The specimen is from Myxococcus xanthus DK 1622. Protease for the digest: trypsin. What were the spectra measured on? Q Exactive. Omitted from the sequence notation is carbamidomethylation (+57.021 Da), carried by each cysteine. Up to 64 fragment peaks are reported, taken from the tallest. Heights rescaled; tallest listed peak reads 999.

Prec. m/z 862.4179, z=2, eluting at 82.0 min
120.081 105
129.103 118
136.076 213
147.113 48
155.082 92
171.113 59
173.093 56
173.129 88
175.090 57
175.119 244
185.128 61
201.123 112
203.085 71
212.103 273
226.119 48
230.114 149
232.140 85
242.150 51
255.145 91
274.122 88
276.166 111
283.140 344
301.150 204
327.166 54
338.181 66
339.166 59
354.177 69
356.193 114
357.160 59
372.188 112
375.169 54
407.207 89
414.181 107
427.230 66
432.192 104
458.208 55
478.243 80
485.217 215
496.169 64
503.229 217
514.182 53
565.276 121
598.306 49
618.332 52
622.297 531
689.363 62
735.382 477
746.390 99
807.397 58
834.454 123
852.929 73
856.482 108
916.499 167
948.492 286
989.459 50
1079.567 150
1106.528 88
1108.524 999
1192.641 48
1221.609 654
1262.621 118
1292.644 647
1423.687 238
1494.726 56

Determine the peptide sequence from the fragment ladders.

In neutral form, the 2+ precursor at m/z 862.4179 has a mass of 1722.821 Da.

y series, read from the C-terminus, beginning at water plus a proton (19.018):
y1 175.119: +156.101 = R
y2 276.166: +101.047 = T
y3 407.207: +131.041 = M
y4 478.243: +71.036 = A
y5 565.276: +87.033 = S
y6 622.297: +57.021 = G
y7 735.382: +113.085 = L/I
y8 834.454: +99.072 = V
y9 948.492: +114.038 = N
y10 1108.524: +160.032 = C(+57.02)
y11 1221.609: +113.085 = L/I
y12 1292.644: +71.035 = A
y13 1423.687: +131.043 = M
y14 1494.726: +71.039 = A
Going from the last y ion to the whole peptide (MH+): 229.10 = a mass that would fit Q + T

Stepping through the b ions from the N-terminus, beginning from a proton (1.007):
b? 230.114: +229.107 = a mass that would fit Q + T
b? 301.150: +71.036 = A
b? 432.192: +131.042 = M
b? 503.229: +71.037 = A
b? 989.459: +486.230 = an open gap

Result: [gap 229.107]AMALCNVLGSAMTR, incomplete where a mass is shown. L = Leu or Ile.

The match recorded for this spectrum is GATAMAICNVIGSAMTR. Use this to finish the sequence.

Gap 229.107 -> GAT (229.106)
Peptide mass: 1722.822 Da (calculated).

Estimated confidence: firm, 99%
What each peak is: 175.119 y1, 276.166 y2, 407.207 y3, 478.243 y4, 565.276 y5, 622.297 y6, 735.382 y7, 834.454 y8, 948.492 y9, 1108.524 y10, 1221.609 y11, 1292.644 y12, 1423.687 y13, 1494.726 y14, 230.114 b3, 301.150 b4, 432.192 b5, 503.229 b6, 989.459 b10, 212.103 b3-H2O, 283.140 b4-H2O, 414.181 b5-H2O, 485.217 b6-H2O, 598.306 b7-H2O, 155.082 int. AT-H2O, 171.113 int. IG, 173.093 int. AT, 175.090 int. AM-CO, 185.128 int. AI, 203.085 int. AM, 274.122 int. IC, 375.169 int. ATAM